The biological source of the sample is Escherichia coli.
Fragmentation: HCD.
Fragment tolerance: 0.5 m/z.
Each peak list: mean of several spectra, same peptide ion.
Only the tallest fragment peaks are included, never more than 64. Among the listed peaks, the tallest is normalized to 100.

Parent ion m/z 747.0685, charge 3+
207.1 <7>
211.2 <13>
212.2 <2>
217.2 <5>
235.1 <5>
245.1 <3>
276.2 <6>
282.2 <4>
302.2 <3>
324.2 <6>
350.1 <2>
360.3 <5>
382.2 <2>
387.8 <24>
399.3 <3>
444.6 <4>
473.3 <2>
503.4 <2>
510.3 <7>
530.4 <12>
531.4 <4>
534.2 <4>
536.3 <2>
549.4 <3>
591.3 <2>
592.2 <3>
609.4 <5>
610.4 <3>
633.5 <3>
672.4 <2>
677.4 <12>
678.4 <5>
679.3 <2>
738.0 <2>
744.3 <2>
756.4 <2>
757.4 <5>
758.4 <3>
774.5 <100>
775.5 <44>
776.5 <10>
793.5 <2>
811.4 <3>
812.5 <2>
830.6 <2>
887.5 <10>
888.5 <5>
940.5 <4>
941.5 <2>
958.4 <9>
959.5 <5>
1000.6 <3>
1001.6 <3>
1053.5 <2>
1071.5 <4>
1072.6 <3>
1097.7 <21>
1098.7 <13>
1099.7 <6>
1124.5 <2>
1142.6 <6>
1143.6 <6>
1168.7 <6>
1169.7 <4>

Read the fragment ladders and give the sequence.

With m/z 747.0685 and charge 3+, the precursor has a neutral mass of 2238.184 Da.

y series, read from the C-terminus, beginning at water plus a proton (19.018):
y? 360.3: +341.3 = a stretch that the mass alone does not identify
y? 473.3: +113.0 = L/I
y? 530.4: +57.1 = G
y? 677.4: +147.0 = F
y? 774.5: +97.1 = P
y? 887.5: +113.0 = L/I
y? 1000.6: +113.1 = L/I
y? 1097.7: +97.1 = P
y? 1168.7: +71.0 = A
How far from the last y ion to MH+? 1070.5 = a stretch that the mass alone does not identify

b series (read from the N-terminus; start 1.007, a proton):
b? 235.1: +234.1 = a stretch that the mass alone does not identify
b? 382.2: +147.1 = F
b? 510.3: +128.1 = K/Q
b? 609.4: +99.1 = V
b? 811.4: +202.0 = tentatively A + M, or C + V, or D + S, or T + T, order unknown
b? 958.4: +147.0 = F
b? 1071.5: +113.1 = L/I
b? 1142.6: +71.1 = A

Partial sequence: [234.1 Da]F(K/Q)V[202.0 Da]FLAPLLPFGL[341.3 Da]. Any L could be I.

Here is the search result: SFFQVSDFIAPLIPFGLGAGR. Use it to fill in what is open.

234.1 Da is SF, whose residues add up to 234.100.
202.0 Da is SD, whose residues add up to 202.059.
341.3 Da is GAGR, whose residues add up to 341.181.
Peptide mass: 2238.184 Da (calculated).

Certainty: 0.99
Peak labels:
360.3  y4
473.3  y5
530.4  y6
677.4  y7
774.5  y8
387.8  y8(2+)
887.5  y9
1000.6  y10
1097.7  y11
549.4  y11(2+)
1168.7  y12
235.1  b2
382.2  b3
510.3  b4
609.4  b5
811.4  b7
958.4  b8
1071.5  b9
1142.6  b10
757.4  y8-NH3
217.2  b2-H2O
207.1  a2
531.4  y6 M+1
610.4  b5 M+1
758.4  y8-NH3 M+1
775.5  y8 M+1
812.5  b7 M+1
888.5  y9 M+1
959.5  b8 M+1
1001.6  y10 M+1
1072.6  b9 M+1
1098.7  y11 M+1
1143.6  b10 M+1
1169.7  y12 M+1